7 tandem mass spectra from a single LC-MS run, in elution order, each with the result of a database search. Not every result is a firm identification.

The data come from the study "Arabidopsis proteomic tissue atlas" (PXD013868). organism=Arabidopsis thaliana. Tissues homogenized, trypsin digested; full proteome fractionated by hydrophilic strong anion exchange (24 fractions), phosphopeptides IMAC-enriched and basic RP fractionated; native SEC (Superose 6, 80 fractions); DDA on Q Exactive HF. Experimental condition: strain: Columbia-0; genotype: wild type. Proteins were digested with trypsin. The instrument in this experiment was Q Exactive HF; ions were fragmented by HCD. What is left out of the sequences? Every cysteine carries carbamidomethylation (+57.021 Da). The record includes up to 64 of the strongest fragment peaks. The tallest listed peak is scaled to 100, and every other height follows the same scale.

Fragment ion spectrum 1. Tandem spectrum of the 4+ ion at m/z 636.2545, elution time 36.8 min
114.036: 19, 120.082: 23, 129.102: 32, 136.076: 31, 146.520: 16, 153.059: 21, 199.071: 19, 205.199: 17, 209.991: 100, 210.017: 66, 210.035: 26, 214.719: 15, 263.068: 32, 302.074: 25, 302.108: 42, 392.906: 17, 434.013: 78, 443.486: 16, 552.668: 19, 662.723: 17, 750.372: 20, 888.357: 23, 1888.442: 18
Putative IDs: no reliable match

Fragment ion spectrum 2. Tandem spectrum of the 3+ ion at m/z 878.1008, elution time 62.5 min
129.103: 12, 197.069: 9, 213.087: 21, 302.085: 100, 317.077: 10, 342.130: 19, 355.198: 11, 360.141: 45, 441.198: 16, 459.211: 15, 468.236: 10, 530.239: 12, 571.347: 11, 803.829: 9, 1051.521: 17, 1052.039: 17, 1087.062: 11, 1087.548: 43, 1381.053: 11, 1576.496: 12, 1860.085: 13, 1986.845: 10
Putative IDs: none found

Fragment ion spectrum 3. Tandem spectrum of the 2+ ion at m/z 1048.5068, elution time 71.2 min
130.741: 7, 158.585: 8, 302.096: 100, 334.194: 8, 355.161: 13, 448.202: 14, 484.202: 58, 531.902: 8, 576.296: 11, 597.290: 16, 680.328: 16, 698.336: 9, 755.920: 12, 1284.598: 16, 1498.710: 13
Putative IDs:
1. AGEPELDFESGKSFQRGGGK	40%
Fragment assignments:
* 355.16 = b4
* 484.20 = b5
* 597.29 = b6

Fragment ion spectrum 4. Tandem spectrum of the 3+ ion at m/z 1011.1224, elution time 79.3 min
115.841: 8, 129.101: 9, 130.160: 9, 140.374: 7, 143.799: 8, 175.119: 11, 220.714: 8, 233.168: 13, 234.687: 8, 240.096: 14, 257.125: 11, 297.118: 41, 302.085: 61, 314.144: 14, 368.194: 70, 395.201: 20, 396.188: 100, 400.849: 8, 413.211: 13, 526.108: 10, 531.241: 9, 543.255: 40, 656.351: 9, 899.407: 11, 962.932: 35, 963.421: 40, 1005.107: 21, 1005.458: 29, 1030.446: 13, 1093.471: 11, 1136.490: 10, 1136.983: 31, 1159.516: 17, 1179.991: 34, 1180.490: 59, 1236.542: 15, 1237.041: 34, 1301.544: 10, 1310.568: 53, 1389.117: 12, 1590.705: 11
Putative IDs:
1. QQGVFISSSGDQAHSTAGDGAMAFDVEYR	90%
Formula: C128H191N37O47S; Theoretical neutral mass: 3030.3414 Da; Intensity explained: 57%; Order taken from the database: S8-D11, A13-Y28
Fragment assignments:
* 175.12 = y1
* 899.41 = y17(2+)
* 963.42 = y18(2+)
* 1136.49 = y22(2+)
* 1179.99 = y23(2+)
* 1236.54 = y24(2+)
* 257.13 = b2
* 314.14 = b3
* 413.21 = b4
* 1301.54 = y25-NH3(2+)
* 240.10 = b2-NH3
* 297.12 = b3-NH3
* 395.20 = b4-H2O
* 396.19 = b4-NH3
* 543.26 = b5-NH3
* 656.35 = b6-NH3
* 1093.47 = b23-H2O(2+)
* 1005.11 = p-H2O(3+)
* 1005.46 = p-NH3(3+)
* 1180.49 = y23(2+)+i
* 1237.04 = y24(2+)+i

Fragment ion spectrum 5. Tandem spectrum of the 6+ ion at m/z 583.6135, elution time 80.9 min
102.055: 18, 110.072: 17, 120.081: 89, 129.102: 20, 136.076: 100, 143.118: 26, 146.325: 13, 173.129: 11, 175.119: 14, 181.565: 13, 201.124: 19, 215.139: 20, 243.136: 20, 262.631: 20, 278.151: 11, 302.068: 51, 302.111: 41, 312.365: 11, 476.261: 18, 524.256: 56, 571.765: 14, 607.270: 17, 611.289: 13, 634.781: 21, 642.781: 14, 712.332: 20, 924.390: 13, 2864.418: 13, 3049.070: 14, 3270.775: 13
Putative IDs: unassigned

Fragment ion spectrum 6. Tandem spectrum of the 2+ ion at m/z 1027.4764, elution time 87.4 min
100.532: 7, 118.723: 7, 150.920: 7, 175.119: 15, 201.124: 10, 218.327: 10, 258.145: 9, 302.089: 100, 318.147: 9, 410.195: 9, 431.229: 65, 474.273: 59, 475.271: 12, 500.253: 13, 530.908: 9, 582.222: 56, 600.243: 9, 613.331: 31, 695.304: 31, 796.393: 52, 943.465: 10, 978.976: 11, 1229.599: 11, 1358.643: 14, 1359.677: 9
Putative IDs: no reliable match

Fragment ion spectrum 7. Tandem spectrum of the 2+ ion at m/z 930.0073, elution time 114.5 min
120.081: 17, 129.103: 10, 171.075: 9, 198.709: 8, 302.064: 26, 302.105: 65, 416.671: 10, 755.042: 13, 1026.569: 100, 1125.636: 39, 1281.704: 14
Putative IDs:
1. IFSTEGVVPVLWDQLR	60%
Fragment assignments:
* 1026.57 = y8
* 1125.64 = y9
* 120.08 = immonium F